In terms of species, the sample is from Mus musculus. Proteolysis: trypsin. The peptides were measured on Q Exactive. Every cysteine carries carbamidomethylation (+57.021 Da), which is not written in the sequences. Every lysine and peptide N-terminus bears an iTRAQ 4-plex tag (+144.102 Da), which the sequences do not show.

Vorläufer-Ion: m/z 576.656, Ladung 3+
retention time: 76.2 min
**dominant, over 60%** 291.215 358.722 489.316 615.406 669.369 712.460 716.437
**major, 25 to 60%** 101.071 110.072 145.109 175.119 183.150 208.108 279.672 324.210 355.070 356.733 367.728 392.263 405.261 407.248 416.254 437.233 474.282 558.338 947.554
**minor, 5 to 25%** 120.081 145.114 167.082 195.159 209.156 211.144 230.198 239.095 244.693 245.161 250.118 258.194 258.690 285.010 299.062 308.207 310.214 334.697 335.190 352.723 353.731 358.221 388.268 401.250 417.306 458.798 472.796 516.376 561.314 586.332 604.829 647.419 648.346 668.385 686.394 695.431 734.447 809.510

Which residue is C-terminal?
K, lysine.

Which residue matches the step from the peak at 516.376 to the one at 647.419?
Gap of 131.043 observed, consistent with residue mass 131.040 for methionine (M).

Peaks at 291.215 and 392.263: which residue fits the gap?
They sit 101.048 apart, and that matches threonine (T) (residue mass 101.048).

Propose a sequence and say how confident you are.
KVMSPLQS(ph)PTK
Confidence: very high, 99%

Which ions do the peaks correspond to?
291.215 y1
392.263 y2
489.316 y3
245.161 y3(2+)
417.306 b1
209.156 b1(2+)
516.376 b2
258.690 b2(2+)
647.419 b3
324.210 b3(2+)
734.447 b4
367.728 b4(2+)
416.254 b5(2+)
472.796 b6(2+)
558.338 y4-H3PO4
279.672 y4-H3PO4(2+)
686.394 y5-H3PO4
716.437 b4-H2O
358.722 b4-H2O(2+)
407.248 b5-H2O(2+)
101.071 immonium Q
145.109 intact tag